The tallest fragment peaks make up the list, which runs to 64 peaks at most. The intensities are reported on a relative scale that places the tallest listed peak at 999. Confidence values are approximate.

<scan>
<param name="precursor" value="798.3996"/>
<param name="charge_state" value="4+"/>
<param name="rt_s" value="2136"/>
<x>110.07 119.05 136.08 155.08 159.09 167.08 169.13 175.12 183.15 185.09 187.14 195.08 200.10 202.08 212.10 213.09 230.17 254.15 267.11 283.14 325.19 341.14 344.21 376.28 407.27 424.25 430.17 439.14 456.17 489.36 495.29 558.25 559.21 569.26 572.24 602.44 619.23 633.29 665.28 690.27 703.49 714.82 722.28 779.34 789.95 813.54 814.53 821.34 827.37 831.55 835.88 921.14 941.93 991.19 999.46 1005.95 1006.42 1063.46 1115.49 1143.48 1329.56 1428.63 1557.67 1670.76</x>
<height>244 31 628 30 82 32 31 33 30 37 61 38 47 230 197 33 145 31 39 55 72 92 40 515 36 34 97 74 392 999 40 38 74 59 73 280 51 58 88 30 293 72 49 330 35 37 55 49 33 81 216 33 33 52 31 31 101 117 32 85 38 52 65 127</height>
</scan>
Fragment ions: 376.28 is y1 | 489.36 is y2 | 602.44 is y3 | 703.49 is y4 | 831.55 is y5 | 921.14 is y21³⁺ | 430.17 is b3 | 559.21 is b4 | 722.28 is b5 | 821.34 is b6 | 1006.42 is b8 | 1143.48 is b9 | 572.24 is b9²⁺ | 1329.56 is b10 | 665.28 is b10²⁺ | 1428.63 is b11 | 714.82 is b11²⁺ | 1557.67 is b12 | 779.34 is b12²⁺ | 1670.76 is b13 | 835.88 is b13²⁺ | 1005.95 is b16²⁺ | 1063.46 is b17²⁺ | 813.54 is y5-H2O | 814.53 is y5-NH3 | 407.27 is y5-H2O²⁺ | 827.37 is b13-NH3²⁺ | 1115.49 is a9 | 200.10 is int(AQ) | 212.10 is int(PN) | 267.11 is int(EH) | 325.19 is int(LPN) | 341.14 is int(PNE) | 456.17 is int(PNED) | 619.23 is int(PNEDY) | 690.27 is int(PNEDYA) | 110.07 is H immonium | 136.08 is Y immonium | 159.09 is W immonium | 230.17 is tag ion
Assignment: YEHEYVNAHWVELPNEDYAQTILK[TMT6plex]
Chance of being right: 99%
PTMs: a TMT 6/10/11-plex tag on K24
Monoisotopic mass: 3189.5610 Da
Error: +2.6 ppm
Cleavages seen: 17 of 23
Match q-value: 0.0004
Observed mass: 3189.569 Da
Residues whose order the peaks leave open: Y1-H3, N7-A8, P14-E16, Y18-A19

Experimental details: Organism(s): Chryseobacterium sp. P567. Conditions of this sample: strain: WX1; material: cells; time: 24 h; medium: doxycycline degradation medium. Protease for the digest: trypsin. The instrument in this experiment was Orbitrap Exploris 480; ions were fragmented by HCD.